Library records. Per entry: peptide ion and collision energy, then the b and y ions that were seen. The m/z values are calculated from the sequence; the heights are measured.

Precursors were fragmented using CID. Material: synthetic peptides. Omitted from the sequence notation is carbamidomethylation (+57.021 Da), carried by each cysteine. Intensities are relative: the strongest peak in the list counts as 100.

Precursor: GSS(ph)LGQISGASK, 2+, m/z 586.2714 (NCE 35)
234.145	11	y2
281.663	4	y6++
305.182	4	y3
312.059	7	b3
345.693	7	y7++
362.203	24	y4
374.203	1	y8++
425.143	1	b4
430.745	2	y9++
449.235	68	y5
482.165	5	b5
514.245	12	y10++
557.761	19	y11++
562.320	41	y6
610.223	4	b6
690.378	31	y7
723.307	7	b7
747.400	100	y8
810.339	3	b8
860.484	14	y9
938.398	5	b10
1025.430	3	b11
1027.482	2	y10

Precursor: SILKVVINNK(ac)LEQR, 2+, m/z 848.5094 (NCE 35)
303.178	11	y2
314.207	5	b3
377.265	2	b7++
432.220	13	y3
434.287	1	b8++
442.302	8	b4
472.251	3	y7++
528.793	6	y8++
541.371	35	b5
545.304	18	y4
576.361	3	b10++
627.862	1	y10++
632.903	8	b11++
640.439	28	b6
691.909	23	y11++
697.424	3	b12++
715.410	18	y5
748.451	29	y12++
753.523	22	b7
761.454	4	b13++
829.453	28	y6
867.566	7	b8
943.496	57	y7
981.609	4	b9
1056.580	66	y8
1151.715	5	b10
1155.648	100	y9
1254.716	45	y10
1264.799	11	b11
1382.811	5	y11
1393.841	12	b12
1521.900	7	b13

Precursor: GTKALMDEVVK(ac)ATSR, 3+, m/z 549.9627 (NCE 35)
175.119	7	y1
179.608	2	b4++
262.151	53	y2
287.171	9	b3
302.674	28	y5++
352.208	42	y6++
358.208	10	b4
359.184	8	b7++
363.199	61	y3
401.743	14	y7++
423.705	3	b8++
434.236	95	y4
466.264	5	y8++
471.293	17	b5
473.239	29	b9++
522.773	69	b10++
523.777	15	y9++
589.298	4	y10++
602.333	6	b6
604.341	80	y5
607.826	96	b11++
643.345	57	b12++
645.840	3	y11++
681.358	4	y12++
693.869	100	b13++
703.410	60	y6
717.360	8	b7
737.385	20	b14++
745.406	2	y13++
795.930	6	y14++
802.478	13	y7
846.403	19	b8
931.521	2	y8
945.471	36	b9
1044.539	11	b10
1046.548	2	y9

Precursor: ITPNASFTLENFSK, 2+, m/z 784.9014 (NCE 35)
624.299	2	y5
677.836	100	y12++
728.359	3	y13++
731.372	2	b7
737.383	1	y6
838.430	4	y7
985.499	3	y8
1072.531	4	y9
1143.568	2	y10
1354.664	5	y12